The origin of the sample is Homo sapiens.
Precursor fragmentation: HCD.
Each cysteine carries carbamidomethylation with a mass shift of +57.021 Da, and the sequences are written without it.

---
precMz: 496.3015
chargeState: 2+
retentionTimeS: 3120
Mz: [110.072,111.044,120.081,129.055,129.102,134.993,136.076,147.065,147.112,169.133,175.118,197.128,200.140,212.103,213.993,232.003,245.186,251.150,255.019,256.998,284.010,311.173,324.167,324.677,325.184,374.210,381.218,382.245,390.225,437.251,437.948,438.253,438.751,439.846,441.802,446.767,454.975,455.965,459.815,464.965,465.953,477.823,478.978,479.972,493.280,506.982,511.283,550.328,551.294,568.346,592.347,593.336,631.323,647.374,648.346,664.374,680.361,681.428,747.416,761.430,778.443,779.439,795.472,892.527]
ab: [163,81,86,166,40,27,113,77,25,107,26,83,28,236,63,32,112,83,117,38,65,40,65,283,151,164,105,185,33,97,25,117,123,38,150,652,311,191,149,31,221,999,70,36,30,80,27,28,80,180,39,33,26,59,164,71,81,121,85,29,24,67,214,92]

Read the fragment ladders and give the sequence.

Precursor m/z 496.3015 at 2+ works out to 990.588 Da neutral mass.

y series read C-terminus first; origin at water plus a proton (19.018):
y2 245.186: +226.168 = a gap consistent with L/I + L/I
y3 382.245: +137.059 = H
y5 568.346: +186.101 = a gap consistent with S + V
y6 681.428: +113.082 = L/I
y7 795.472: +114.044 = N
y8 892.527: +97.055 = P
Subtracting the last y ion from MH+: 99.07 = V

The b ions, taken from the N-terminus, build up from a proton (1.007):
b2 197.128: +196.121 = a gap consistent with P + V
b3 311.173: +114.045 = N
b5 511.283: +200.110 = a gap consistent with L/I + S, or T + V
b7 747.416: +236.133 = a gap consistent with H + V
Delta (MH+ - H2O - last b): 226.17 = a gap consistent with L/I + L/I

From b 511.283, y 568.346 and the neutral mass: 87.03 = S
From b 511.283, y 382.245 and the neutral mass: 99.07 = V

From these steps alone: VPNLSVH[226.168]. Read L as L or I.

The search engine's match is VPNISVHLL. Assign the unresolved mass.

- LL: calculated 226.168, observed 226.168
Its calculated mass is 990.586 Da, and the precursor gives 990.588.

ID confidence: secure, 99%
Peaks accounted for:
446.767	y8^2+
795.472	y7
382.245	y3
568.346	y5
648.346	internal PNISVH
374.210	b7^2+
110.072	Imm-H
325.184	internal PNI
438.751	y8-17^2+ isotope
681.428	y6
438.253	y8-17^2+
245.186	y2
169.133	a2
437.251	internal ISVH
892.527	y8
747.416	b7
197.128	b2
324.167	internal SVH
311.173	b3
592.347	b6-18
593.336	b6-17
493.280	b5-18
511.283	b5
778.443	y7-17